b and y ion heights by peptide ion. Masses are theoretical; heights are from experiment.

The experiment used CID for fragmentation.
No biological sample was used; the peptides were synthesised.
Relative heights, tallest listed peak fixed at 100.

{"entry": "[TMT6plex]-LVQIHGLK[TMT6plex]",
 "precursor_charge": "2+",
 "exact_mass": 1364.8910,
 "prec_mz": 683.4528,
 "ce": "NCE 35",
 "peak_list": [[343.2543,15,"b1"],[376.2757,31,"y1"],[439.2765,2,"b6^2+"],[442.3227,19,"b2"],[489.3598,18,"y2"],[512.3292,4,"y7^2+"],[546.3813,44,"y3"],[570.3813,100,"b3"],[796.5242,15,"y5"],[820.5242,17,"b5"],[877.5457,7,"b6"],[924.5828,13,"y6"],[990.6298,10,"b7"],[1023.6512,16,"y7"]]}

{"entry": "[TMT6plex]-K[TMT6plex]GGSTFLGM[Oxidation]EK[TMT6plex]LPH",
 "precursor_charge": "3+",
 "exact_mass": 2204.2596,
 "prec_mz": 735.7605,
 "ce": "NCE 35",
 "peak_list": [[253.1295,11,"y2"],[445.2790,6,"b5^2+"],[518.8132,22,"b6^2+"],[575.3552,28,"b7^2+"],[603.8660,17,"b8^2+"],[677.3837,11,"b9^2+"],[723.4715,6,"y4"],[852.5141,6,"y5"],[920.5339,17,"b11^2+"],[977.0759,100,"b12^2+"],[1025.6023,17,"b13^2+"],[1056.5709,6,"y7"]]}

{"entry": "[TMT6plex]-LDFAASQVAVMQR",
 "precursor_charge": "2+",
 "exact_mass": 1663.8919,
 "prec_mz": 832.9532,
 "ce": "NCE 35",
 "peak_list": [[343.2543,17,"b1"],[416.2289,2,"y7^2+"],[434.2180,9,"y3"],[458.2812,100,"b2"],[459.7449,22,"y8^2+"],[533.2864,13,"y4"],[604.3235,22,"y5"],[605.3496,32,"b3"],[661.8297,2,"y12^2+"],[676.3867,37,"b4"],[703.3920,12,"y6"],[747.4238,38,"b5"],[918.4825,23,"y8"],[962.5145,25,"b7"],[989.5197,33,"y9"],[1060.5568,27,"y10"],[1061.5829,46,"b8"],[1132.6200,26,"b9"],[1207.6252,98,"y11"],[1231.6884,23,"b10"],[1322.6521,36,"y12"],[1362.7289,9,"b11"],[1490.7875,11,"b12"]]}

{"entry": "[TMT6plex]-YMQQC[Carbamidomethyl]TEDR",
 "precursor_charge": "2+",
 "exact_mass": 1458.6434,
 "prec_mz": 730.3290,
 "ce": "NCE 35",
 "peak_list": [[290.1459,55,"y2"],[393.2336,28,"b1"],[419.1885,9,"y3"],[468.6956,1,"y7^2+"],[520.2361,11,"y4"],[524.2740,32,"b2"],[534.2159,5,"y8^2+"],[652.3326,55,"b3"],[680.2668,21,"y5"],[780.3912,55,"b4"],[808.3254,15,"y6"],[936.3840,31,"y7"],[940.4218,27,"b5"],[1041.4695,19,"b6"],[1067.4244,41,"y8"],[1170.5121,74,"b7"],[1285.5391,100,"b8"]]}

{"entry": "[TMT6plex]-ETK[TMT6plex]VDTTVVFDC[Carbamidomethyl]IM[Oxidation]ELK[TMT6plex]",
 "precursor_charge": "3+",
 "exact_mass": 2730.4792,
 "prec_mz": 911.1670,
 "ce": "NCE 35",
 "peak_list": [[359.2128,2,"b1"],[376.2757,22,"y1"],[458.7970,7,"b4^2+"],[489.3598,10,"y2"],[516.3105,31,"b5^2+"],[566.8344,3,"b6^2+"],[617.3582,7,"b7^2+"],[618.4024,10,"y3"],[650.8276,21,"y8^2+"],[666.8924,28,"b8^2+"],[700.3618,3,"y9^2+"],[716.4266,45,"b9^2+"],[765.4378,14,"y4"],[789.9608,17,"b10^2+"],[800.4198,2,"y11^2+"],[817.5184,3,"b3"],[847.4743,31,"b11^2+"],[850.9437,3,"y12^2+"],[878.5219,100,"y5"],[927.4896,14,"b12^2+"],[984.0316,10,"b13^2+"],[1031.6138,3,"b5"],[1038.5525,12,"y6"],[1057.5493,12,"b14^2+"],[1122.0707,17,"b15^2+"],[1132.6614,2,"b6"],[1136.6202,3,"y15^2+"],[1153.5795,10,"y7"],[1178.6127,19,"b16^2+"],[1187.1442,3,"y16^2+"],[1300.6478,12,"y8"],[1332.7775,5,"b8"],[1399.7163,9,"y9"],[1431.8459,5,"b9"],[1700.8800,7,"y12"]]}

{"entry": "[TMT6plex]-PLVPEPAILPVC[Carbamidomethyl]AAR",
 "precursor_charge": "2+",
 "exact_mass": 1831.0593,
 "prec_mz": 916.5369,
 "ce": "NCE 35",
 "peak_list": [[440.3070,51,"b2"],[539.3754,70,"b3"],[673.3450,7,"y6"],[765.4708,14,"b5"],[786.4291,4,"y7"],[933.5607,3,"b7"],[1046.6448,5,"b8"],[1067.6030,36,"y10"],[1159.7288,9,"b9"],[1196.6456,3,"y11"],[1293.6984,100,"y12"],[1355.8500,1,"b11"],[1392.7667,12,"y13"],[1505.8508,2,"y14"],[1657.9548,2,"b14"]]}